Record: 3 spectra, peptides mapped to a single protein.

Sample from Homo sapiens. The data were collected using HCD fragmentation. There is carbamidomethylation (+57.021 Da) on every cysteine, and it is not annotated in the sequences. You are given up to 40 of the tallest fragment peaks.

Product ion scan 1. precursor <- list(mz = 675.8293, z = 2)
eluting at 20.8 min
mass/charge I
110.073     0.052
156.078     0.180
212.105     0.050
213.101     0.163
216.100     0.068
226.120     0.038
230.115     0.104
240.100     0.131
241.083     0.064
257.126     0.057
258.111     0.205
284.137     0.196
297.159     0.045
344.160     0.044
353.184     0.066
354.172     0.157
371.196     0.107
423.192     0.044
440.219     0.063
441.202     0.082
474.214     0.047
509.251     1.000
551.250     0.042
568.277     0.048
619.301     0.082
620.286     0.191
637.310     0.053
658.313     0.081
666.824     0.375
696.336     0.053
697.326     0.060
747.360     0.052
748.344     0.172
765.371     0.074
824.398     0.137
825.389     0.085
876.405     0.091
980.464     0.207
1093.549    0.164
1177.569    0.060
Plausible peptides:
- QELSQQQPQAGH, high, 99%
Peaks accounted for: Imm-H at 110.073 | y1 at 156.078 | y2 at 213.101 | int SQ at 216.100 | int QP at 226.120 | a2 at 230.115 | b2-H2O at 240.100 | b2-NH3 at 241.083 | int QQ at 257.126 | b2 at 258.111 | y3 at 284.137 | int PQA at 297.159 | int SQQ at 344.160 | b3-H2O at 353.184 | b3-NH3 at 354.172 | b3 at 371.196 | b4-H2O at 440.219 | b4-NH3 at 441.202 | y5 at 509.251 | b5-H2O at 568.277 | y6-NH3 at 620.286 | y6 at 637.310 | precursor-H2O^2 at 666.824 | b6-H2O at 696.336 | b6-NH3 at 697.326 | y7-NH3 at 748.344 | y7 at 765.371 | b7-H2O at 824.398 | y8-NH3 at 876.405 | y9 at 980.464 | y10 at 1093.549 | b11-H2O at 1177.569

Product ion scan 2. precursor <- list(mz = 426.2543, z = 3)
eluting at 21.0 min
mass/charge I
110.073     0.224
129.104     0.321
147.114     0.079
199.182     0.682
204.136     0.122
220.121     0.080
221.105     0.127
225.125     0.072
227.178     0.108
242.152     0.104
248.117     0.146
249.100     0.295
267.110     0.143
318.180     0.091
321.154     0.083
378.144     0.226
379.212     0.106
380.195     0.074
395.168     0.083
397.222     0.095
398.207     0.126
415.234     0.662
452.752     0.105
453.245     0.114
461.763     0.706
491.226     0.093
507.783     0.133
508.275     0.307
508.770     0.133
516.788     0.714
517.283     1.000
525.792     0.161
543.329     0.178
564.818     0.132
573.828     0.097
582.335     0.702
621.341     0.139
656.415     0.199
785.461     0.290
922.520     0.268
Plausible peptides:
- IIQHELKPNGK, high, 99%
Peaks accounted for: Imm-H at 110.073 | y1-H2O at 129.104 | y1 at 147.114 | a2 at 199.182 | y2 at 204.136 | b2 at 227.178 | int IQ at 242.152 | int HE-H2O at 249.100 | int HE at 267.110 | y3 at 318.180 | int IQH at 379.212 | int HEL at 380.195 | int QHE at 395.168 | y4-H2O at 397.222 | y4-NH3 at 398.207 | y4 at 415.234 | y8-NH3^2 at 453.245 | y8^2 at 461.763 | y9-H2O^2 at 516.788 | y9-NH3^2 at 517.283 | y9^2 at 525.792 | y5 at 543.329 | y10-NH3^2 at 573.828 | y10^2 at 582.335 | b5 at 621.341 | y6 at 656.415 | y7 at 785.461 | y8 at 922.520

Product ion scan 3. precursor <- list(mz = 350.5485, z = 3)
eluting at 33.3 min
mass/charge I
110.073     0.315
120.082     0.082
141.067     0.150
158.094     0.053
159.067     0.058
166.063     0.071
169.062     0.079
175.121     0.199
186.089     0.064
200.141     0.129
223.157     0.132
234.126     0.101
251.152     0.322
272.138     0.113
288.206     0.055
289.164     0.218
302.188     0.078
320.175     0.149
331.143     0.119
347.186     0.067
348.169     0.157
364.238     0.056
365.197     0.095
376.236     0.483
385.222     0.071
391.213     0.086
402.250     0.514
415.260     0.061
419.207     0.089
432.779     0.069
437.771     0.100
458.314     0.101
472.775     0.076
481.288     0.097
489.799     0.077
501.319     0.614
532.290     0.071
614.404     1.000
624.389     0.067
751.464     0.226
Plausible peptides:
- ANLHLVLNR, high, 99%
Peaks accounted for: Imm-H at 110.073 | a2 at 158.094 | b2-NH3 at 169.062 | y1 at 175.121 | b2 at 186.089 | int LH-CO at 223.157 | int LH at 251.152 | y2-NH3 at 272.138 | y2 at 289.164 | int LHL at 364.238 | int NLH at 365.197 | y6^2 at 376.236 | y3-NH3 at 385.222 | y3 at 402.250 | b4-NH3 at 419.207 | y7^2 at 432.779 | y8-NH3^2 at 481.288 | y8^2 at 489.799 | y4 at 501.319 | b5-NH3 at 532.290 | y5 at 614.404 | y6 at 751.464

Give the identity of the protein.
E3 ubiquitin-protein ligase SMURF2 (SMURF2, Q9HAU4).

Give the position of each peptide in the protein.
ANLHLVLNR (332-340), QELSQQQPQAGH (381-392), IIQHELKPNGK (559-569).

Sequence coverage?
Together they cover 32 out of 748 residues (4%).